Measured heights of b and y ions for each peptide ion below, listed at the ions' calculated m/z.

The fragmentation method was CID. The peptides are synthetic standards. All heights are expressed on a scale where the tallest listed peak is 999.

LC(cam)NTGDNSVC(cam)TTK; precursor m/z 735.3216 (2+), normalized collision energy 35
248.160: 46 <y2>
274.122: 296 <b2>
348.173: 2 <y6(2+)>
349.208: 155 <y3>
388.165: 79 <b3>
405.195: 5 <y7(2+)>
489.213: 121 <b4>
491.219: 44 <y9(2+)>
509.239: 604 <y4>
541.743: 10 <y10(2+)>
546.234: 28 <b5>
598.764: 69 <y11(2+)>
608.307: 143 <y5>
661.261: 185 <b6>
678.780: 315 <y12(2+)>
695.339: 250 <y6>
775.304: 36 <b7>
809.382: 350 <y7>
862.336: 32 <b8>
924.409: 218 <y8>
961.404: 89 <b9>
981.431: 733 <y9>
1082.478: 417 <y10>
1121.435: 49 <b10>
1196.521: 999 <y11>
1222.483: 34 <b11>
1323.530: 39 <b12>
1356.552: 5 <y12>

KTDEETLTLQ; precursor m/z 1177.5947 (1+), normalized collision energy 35
345.177: 3 <b3>
361.208: 2 <y3>
474.219: 15 <b4>
474.292: 15 <y4>
575.340: 11 <y5>
603.262: 57 <b5>
704.310: 61 <b6>
704.383: 61 <y6>
817.394: 334 <b7>
833.425: 11 <y7>
918.441: 290 <b8>
948.452: 2 <y8>
1031.526: 999 <b9>
1049.500: 19 <y9>

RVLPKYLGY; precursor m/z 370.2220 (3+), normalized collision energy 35
182.081: 438 <y1>
185.134: 11 <b3(2+)>
239.103: 98 <y2>
256.177: 94 <b2>
297.708: 24 <b5(2+)>
322.176: 3 <y5(2+)>
352.187: 369 <y3>
370.703: 3 <y6(2+)>
379.240: 6 <b6(2+)>
427.245: 6 <y7(2+)>
435.782: 119 <b7(2+)>
464.292: 999 <b8(2+)>
466.314: 24 <b4>
515.250: 25 <y4>
594.409: 5 <b5>
643.345: 24 <y5>
740.398: 38 <y6>

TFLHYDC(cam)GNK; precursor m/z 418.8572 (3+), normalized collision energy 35
131.081: 1 <y2(2+)>
147.113: 2 <y1>
239.608: 3 <y4(2+)>
249.123: 123 <b2>
250.137: 24 <b4(2+)>
261.156: 15 <y2>
297.121: 2 <y5(2+)>
318.177: 13 <y3>
331.668: 11 <b5(2+)>
362.207: 4 <b3>
378.653: 34 <y6(2+)>
389.182: 20 <b6(2+)>
447.182: 92 <y7(2+)>
469.197: 6 <b7(2+)>
478.208: 43 <y4>
497.708: 2 <b8(2+)>
499.266: 17 <b4>
503.724: 999 <y8(2+)>
554.729: 6 <b9(2+)>
577.258: 236 <y9(2+)>
593.235: 21 <y5>
662.330: 1 <b5>
756.298: 75 <y6>
777.357: 3 <b6>
893.357: 2 <y7>
937.387: 1 <b7>
994.409: 1 <b8>

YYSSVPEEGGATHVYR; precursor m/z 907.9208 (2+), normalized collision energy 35
327.134: 22 <b2>
338.182: 15 <y2>
414.166: 22 <b3>
430.722: 1 <y8(2+)>
437.251: 29 <y3>
495.244: 22 <y9(2+)>
501.198: 9 <b4>
559.765: 1 <y10(2+)>
574.310: 25 <y4>
600.266: 53 <b5>
608.291: 128 <y11(2+)>
657.826: 39 <y12(2+)>
675.357: 23 <y5>
697.319: 2 <b6>
701.341: 22 <y13(2+)>
739.333: 1 <b14(2+)>
744.857: 78 <y14(2+)>
746.394: 14 <y6>
803.416: 20 <y7>
826.362: 24 <b7>
826.389: 24 <y15(2+)>
860.437: 84 <y8>
955.404: 8 <b8>
989.480: 43 <y9>
1012.426: 3 <b9>
1069.447: 1 <b10>
1118.522: 16 <y10>
1140.484: 6 <b11>
1215.575: 999 <y11>
1241.532: 7 <b12>
1314.644: 45 <y12>
1378.591: 11 <b13>
1401.676: 10 <y13>
1477.659: 21 <b14>
1488.708: 12 <y14>
1640.723: 12 <b15>

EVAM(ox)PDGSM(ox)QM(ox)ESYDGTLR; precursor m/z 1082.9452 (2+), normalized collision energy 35
389.251: 7 <y3>
446.272: 123 <y4>
447.191: 68 <b4>
544.240: 4 <y9(2+)>
544.244: 4 <b5>
561.299: 119 <y5>
659.271: 25 <b6>
716.292: 9 <b7>
724.362: 97 <y6>
725.303: 24 <y12(2+)>
753.814: 11 <y13(2+)>
803.324: 12 <b8>
811.327: 177 <y14(2+)>
811.394: 177 <y7>
859.853: 999 <y15(2+)>
933.371: 410 <y16(2+)>
940.437: 106 <y8>
950.359: 13 <b9>
968.890: 328 <y17(2+)>
1018.424: 75 <y18(2+)>
1087.472: 14 <y9>
1215.531: 95 <y10>
1225.453: 29 <b11>
1354.496: 29 <b12>
1362.566: 70 <y11>
1441.528: 21 <b13>
1449.599: 44 <y12>
1506.620: 186 <y13>
1604.591: 14 <b14>
1621.647: 19 <y14>
1718.700: 410 <y15>
1719.618: 268 <b15>
1776.640: 3 <b16>
1865.735: 6 <y16>
1877.687: 7 <b17>
1936.772: 3 <y17>
1990.771: 17 <b18>

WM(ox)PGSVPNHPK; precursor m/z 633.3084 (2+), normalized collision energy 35
244.166: 16 <y2>
334.122: 253 <b2>
346.198: 2 <y6(2+)>
381.224: 3 <y3>
389.714: 1 <y7(2+)>
418.225: 3 <y8(2+)>
431.175: 7 <b3>
466.751: 73 <y9(2+)>
488.196: 9 <b4>
495.267: 8 <y4>
511.729: 6 <b9(2+)>
540.269: 27 <y10(2+)>
560.256: 5 <b10(2+)>
575.228: 17 <b5>
592.320: 137 <y5>
674.297: 39 <b6>
691.389: 26 <y6>
771.349: 4 <b7>
778.421: 12 <y7>
835.442: 17 <y8>
885.392: 3 <b8>
932.495: 999 <y9>
1022.451: 58 <b9>
1079.530: 1 <y10>
1119.504: 7 <b10>

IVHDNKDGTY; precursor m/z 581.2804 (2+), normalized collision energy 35
182.081: 8 <y1>
213.160: 10 <b2>
283.129: 9 <y2>
292.140: 8 <y5(2+)>
340.150: 5 <y3>
349.161: 2 <y6(2+)>
350.219: 64 <b3>
354.195: 3 <b6(2+)>
411.709: 8 <b7(2+)>
440.220: 2 <b8(2+)>
455.177: 2 <y4>
465.246: 27 <b4>
475.204: 999 <y8(2+)>
490.743: 80 <b9(2+)>
524.738: 83 <y9(2+)>
579.289: 1 <b5>
583.272: 1 <y5>
697.315: 50 <y6>
707.383: 13 <b6>
812.342: 104 <y7>
822.410: 11 <b7>
879.432: 9 <b8>
949.401: 81 <y8>
980.480: 12 <b9>
1048.469: 1 <y9>

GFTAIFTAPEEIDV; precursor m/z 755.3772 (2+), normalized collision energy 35
233.113: 44 <y2>
306.145: 21 <b3>
346.197: 9 <y3>
377.182: 71 <b4>
475.240: 12 <y4>
490.266: 281 <b5>
604.282: 24 <y5>
637.334: 228 <b6>
701.335: 999 <y6>
738.382: 212 <b7>
772.372: 277 <y7>
809.419: 559 <b8>
873.420: 248 <y8>
906.472: 8 <b9>
1020.488: 649 <y9>
1035.515: 20 <b10>
1133.573: 41 <y10>
1164.557: 44 <b11>
1204.610: 12 <y11>
1277.641: 205 <b12>
1392.668: 32 <b13>

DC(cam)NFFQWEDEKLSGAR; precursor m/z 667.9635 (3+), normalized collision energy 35
195.608: 1 <y4(2+)>
246.156: 3 <y2>
252.150: 1 <y5(2+)>
276.065: 114 <b2>
303.178: 15 <y3>
316.198: 16 <y6(2+)>
380.719: 32 <y7(2+)>
390.108: 90 <b3>
390.210: 90 <y4>
438.233: 90 <y8(2+)>
503.294: 148 <y5>
537.176: 152 <b4>
595.794: 152 <y10(2+)>
631.389: 27 <y6>
659.823: 112 <y11(2+)>
684.245: 31 <b5>
733.357: 865 <y12(2+)>
750.298: 4 <b11(2+)>
760.431: 12 <y7>
806.891: 422 <y13(2+)>
812.303: 34 <b6>
850.357: 9 <b13(2+)>
863.913: 999 <y14(2+)>
875.458: 8 <y8>
878.867: 3 <b14(2+)>
914.386: 2 <b15(2+)>
943.928: 1 <y15(2+)>
998.383: 42 <b7>
1004.501: 5 <y9>
1127.425: 9 <b8>
1190.580: 8 <y10>
1242.452: 6 <b9>
1318.639: 1 <y11>
1371.495: 3 <b10>
1465.707: 1 <y12>

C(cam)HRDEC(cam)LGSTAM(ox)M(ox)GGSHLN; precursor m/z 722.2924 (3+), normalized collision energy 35
246.145: 62 <y2>
285.116: 51 <b4(2+)>
298.097: 96 <b2>
366.161: 78 <y7(2+)>
383.204: 163 <y3>
429.653: 300 <b6(2+)>
439.678: 268 <y8(2+)>
454.198: 68 <b3>
470.236: 103 <y4>
486.195: 425 <b7(2+)>
514.705: 932 <b8(2+)>
525.721: 216 <y10(2+)>
527.257: 204 <y5>
558.221: 479 <b9(2+)>
569.225: 653 <b4>
569.237: 653 <y11(2+)>
584.279: 736 <y6>
597.748: 586 <y12(2+)>
608.745: 324 <b10(2+)>
644.264: 973 <b11(2+)>
654.290: 126 <y13(2+)>
698.267: 999 <b5>
731.314: 254 <y7>
734.305: 56 <y14(2+)>
791.299: 877 <b13(2+)>
798.826: 152 <y15(2+)>
856.340: 61 <y16(2+)>
858.298: 119 <b6>
878.349: 771 <y8>
891.837: 137 <b16(2+)>
934.390: 108 <y17(2+)>
949.387: 744 <y9>
971.382: 267 <b7>
1028.404: 336 <b8>
1050.434: 204 <y10>
1115.436: 181 <b9>
1137.466: 189 <y11>
1194.488: 182 <y12>
1287.521: 168 <b11>
1307.572: 37 <y13>